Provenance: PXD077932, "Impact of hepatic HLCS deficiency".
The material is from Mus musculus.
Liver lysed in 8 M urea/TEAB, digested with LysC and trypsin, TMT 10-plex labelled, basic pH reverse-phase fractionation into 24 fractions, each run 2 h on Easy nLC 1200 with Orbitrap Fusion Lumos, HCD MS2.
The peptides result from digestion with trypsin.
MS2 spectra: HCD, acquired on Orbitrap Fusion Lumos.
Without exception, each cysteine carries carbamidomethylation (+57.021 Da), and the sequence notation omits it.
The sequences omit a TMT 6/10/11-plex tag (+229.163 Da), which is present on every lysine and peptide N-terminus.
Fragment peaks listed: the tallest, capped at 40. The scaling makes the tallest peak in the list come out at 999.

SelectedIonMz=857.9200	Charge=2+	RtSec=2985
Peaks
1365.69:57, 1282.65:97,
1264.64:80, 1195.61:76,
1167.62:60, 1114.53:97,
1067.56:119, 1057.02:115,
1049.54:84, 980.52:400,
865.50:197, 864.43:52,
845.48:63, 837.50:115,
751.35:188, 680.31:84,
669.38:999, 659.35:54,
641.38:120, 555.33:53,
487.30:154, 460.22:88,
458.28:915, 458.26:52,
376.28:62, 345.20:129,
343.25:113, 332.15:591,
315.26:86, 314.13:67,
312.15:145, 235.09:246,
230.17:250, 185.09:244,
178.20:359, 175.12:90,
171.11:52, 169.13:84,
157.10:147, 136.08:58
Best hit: IDPNPVDSQSTPSE
ID confidence: high, 99%
Other contenders: nothing close
Calculated monoisotopic mass: 1713.8260 Da
Error: -0.3 ppm
Matched intensity: 75%
Cleavages seen: 11 of 13
Taxon: Mus musculus
Observed mass: 1713.825 Da
Annotated peaks: internal PS-CO at 157.10 | internal PS at 185.09 | whole tag at 230.17 | y2 at 235.09 | internal PVD at 312.15 | y3-H2O at 314.13 | a1 at 315.26 | y3 at 332.15 | b1 at 343.25 | b2 at 458.28 | b3 at 555.33 | a4 at 641.38 | b4 at 669.38 | a6 at 837.50 | b6 at 865.50 | b7 at 980.52 | b8-H2O at 1049.54 | b8 at 1067.56 | a9 at 1167.62 | b9 at 1195.61 | b10-H2O at 1264.64 | b10 at 1282.65 | b11-H2O at 1365.69